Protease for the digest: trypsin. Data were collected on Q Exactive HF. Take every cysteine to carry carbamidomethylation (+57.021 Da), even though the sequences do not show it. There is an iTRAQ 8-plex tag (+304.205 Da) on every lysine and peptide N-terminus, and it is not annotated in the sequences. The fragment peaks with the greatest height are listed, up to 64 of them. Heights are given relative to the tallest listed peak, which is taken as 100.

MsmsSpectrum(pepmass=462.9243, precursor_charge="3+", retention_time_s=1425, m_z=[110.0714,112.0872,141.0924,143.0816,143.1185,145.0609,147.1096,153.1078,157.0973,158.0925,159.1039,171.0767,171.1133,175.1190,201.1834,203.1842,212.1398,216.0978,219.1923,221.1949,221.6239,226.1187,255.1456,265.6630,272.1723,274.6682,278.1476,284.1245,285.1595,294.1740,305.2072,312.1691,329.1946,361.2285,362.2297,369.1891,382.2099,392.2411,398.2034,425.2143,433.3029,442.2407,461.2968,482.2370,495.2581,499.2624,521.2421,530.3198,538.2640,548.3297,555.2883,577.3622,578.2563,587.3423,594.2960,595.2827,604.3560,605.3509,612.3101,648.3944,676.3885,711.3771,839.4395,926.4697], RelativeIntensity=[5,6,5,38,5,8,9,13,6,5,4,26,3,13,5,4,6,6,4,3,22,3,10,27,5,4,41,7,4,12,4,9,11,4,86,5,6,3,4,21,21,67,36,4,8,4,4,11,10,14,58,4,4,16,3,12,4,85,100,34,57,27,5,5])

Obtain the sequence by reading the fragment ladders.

The neutral mass of the precursor (m/z 462.9243, 3+) is 1385.751 Da.

We read the y series from the C-terminus, starting from water plus a proton (19.018):
y1 175.1190: +156.1012 = R
y2 272.1723: +97.0533 = P
y3 329.1946: +57.0223 = G
y4 442.2407: +113.0461 = P(+15.99)
y5 555.2883: +113.0476 = P(+15.99)
y6 612.3101: +57.0218 = G
y7 711.3771: +99.0670 = V
y ion 839.4395: +128.0624 = a mass that would fit Q, or A + G
y ion 926.4697: +87.0302 = S
Going from the last y ion to the whole peptide (MH+): 460.29 = a mass that would fit R, or G + V, after taking off the terminal +304.21

The b ions, taken from the N-terminus, build up from a proton (1.007):
b1 362.2297: +361.2224 = G with the terminal +304.21
b2 461.2968: +99.0671 = V
b3 548.3297: +87.0329 = S
b4 605.3509: +57.0212 = G
b5 676.3885: +71.0376 = A

GVSGAVGP(+15.99)P(+15.99)GPR matches; calculated mass 1385.757 Da.

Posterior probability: 90%
Matched peaks: Imm-R-NH3 at 112.0872, internal GP(+15.99)-CO at 143.0816, internal AV-CO at 143.1185, internal SG at 145.0609, internal VG at 157.0973, y1-NH3 at 158.0925, internal GP(+15.99) at 171.0767, internal AV at 171.1133, y1 at 175.1190, internal SGA at 216.0978, y4^2 at 221.6239, y2-NH3 at 255.1456, y2 at 272.1723, y5^2 at 278.1476, internal GP(+15.99)P(+15.99) at 284.1245, y3-NH3 at 312.1691, y3 at 329.1946, b1 at 362.2297, y4-NH3 at 425.2143, a2 at 433.3029, y4 at 442.2407, b2 at 461.2968, b3-H2O at 530.3198, y5-NH3 at 538.2640, b3 at 548.3297, y5 at 555.2883, a4 at 577.3622, b4-H2O at 587.3423, y6-NH3 at 595.2827, b4 at 605.3509, y6 at 612.3101, a5 at 648.3944, b5 at 676.3885, y7 at 711.3771, y9 at 839.4395, y10 at 926.4697